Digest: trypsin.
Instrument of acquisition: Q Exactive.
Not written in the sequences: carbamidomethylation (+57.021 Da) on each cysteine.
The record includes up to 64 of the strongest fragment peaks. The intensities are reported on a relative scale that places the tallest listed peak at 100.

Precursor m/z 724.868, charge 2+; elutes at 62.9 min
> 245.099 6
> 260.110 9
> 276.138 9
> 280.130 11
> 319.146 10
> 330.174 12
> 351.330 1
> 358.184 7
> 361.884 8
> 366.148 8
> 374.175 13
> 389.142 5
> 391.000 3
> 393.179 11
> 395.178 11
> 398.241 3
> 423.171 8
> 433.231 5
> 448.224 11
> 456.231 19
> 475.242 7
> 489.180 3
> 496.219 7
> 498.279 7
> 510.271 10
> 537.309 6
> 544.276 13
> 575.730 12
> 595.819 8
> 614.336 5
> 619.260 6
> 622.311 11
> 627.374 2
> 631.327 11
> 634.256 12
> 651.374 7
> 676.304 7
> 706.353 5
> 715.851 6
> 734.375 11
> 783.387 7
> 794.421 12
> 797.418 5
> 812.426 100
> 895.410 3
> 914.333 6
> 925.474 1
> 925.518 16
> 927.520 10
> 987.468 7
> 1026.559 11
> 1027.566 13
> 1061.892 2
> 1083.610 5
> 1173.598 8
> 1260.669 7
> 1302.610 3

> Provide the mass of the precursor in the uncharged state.
1447.721 Da, the result of (m/z minus 1.00728) times 2.

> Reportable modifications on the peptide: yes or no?
No, none.

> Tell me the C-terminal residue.
K = lysine.

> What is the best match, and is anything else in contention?
* GMAYTLGAFFDKK - 99%

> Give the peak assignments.
ion	m/z
b3	260.110
int(MAY)	366.148
a4	395.178
b4	423.171
y4	537.309
y11-NH3^2+	622.311
b7-H2O	676.304
prec-H2O^2+	715.851
y7-H2O	794.421
y7	812.426
y8	925.518
y9	1026.559
y9 isotope	1027.566
y11	1260.669
b12	1302.610

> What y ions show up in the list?
y4, y7, y8, y9 and y11.

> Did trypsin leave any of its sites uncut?
1 missed: after K12.

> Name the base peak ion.
m/z 812.426 is identified as y7, representing the last 7 residues (GAFFDKK), charge 1+.